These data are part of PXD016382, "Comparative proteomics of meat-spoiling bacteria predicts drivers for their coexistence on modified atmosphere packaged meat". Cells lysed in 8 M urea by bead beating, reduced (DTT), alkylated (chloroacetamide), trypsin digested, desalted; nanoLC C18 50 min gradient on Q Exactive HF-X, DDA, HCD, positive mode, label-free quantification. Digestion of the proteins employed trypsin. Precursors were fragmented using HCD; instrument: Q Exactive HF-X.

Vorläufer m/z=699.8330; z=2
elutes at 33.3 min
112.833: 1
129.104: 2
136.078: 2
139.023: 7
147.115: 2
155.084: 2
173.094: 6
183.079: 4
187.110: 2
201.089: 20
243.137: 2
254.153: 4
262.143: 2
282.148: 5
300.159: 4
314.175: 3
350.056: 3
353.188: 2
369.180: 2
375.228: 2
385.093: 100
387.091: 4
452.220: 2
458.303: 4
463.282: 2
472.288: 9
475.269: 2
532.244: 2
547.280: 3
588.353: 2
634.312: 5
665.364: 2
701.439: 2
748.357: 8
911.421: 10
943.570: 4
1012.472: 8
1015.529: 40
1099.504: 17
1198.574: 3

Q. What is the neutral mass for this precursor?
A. The expression (m/z − 1.00728) × 2 evaluates to 1397.651 Da.

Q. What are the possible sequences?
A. EAVSTYNSGDLDK
Conf.: very high
Runners-up: none in contention

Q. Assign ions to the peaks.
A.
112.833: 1 [unknown]
129.104: 2 [y1-H2O]
136.078: 2 [imm Y]
139.023: 7 [unknown]
147.115: 2 [y1]
155.084: 2 [unknown]
173.094: 6 [a2]
183.079: 4 [b2-H2O]
187.110: 2 [unknown]
201.089: 20 [b2]
243.137: 2 [unknown]
254.153: 4 [unknown]
262.143: 2 [y2]
282.148: 5 [b3-H2O]
300.159: 4 [b3]
314.175: 3 [unknown]
350.056: 3 [unknown]
353.188: 2 [unknown]
369.180: 2 [b4-H2O]
375.228: 2 [y3]
385.093: 100 [unknown]
387.091: 4 [unknown]
452.220: 2 [unknown]
458.303: 4 [unknown]
463.282: 2 [unknown]
472.288: 9 [unknown]
475.269: 2 [unknown]
532.244: 2 [unknown]
547.280: 3 [y5]
588.353: 2 [unknown]
634.312: 5 [y6]
665.364: 2 [unknown]
701.439: 2 [unknown]
748.357: 8 [y7]
911.421: 10 [y8]
943.570: 4 [unknown]
1012.472: 8 [y9]
1015.529: 40 [unknown]
1099.504: 17 [y10]
1198.574: 3 [y11]

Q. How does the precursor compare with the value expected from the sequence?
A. The calculated value is m/z 699.8228, and the resulting error is +14.6 ppm.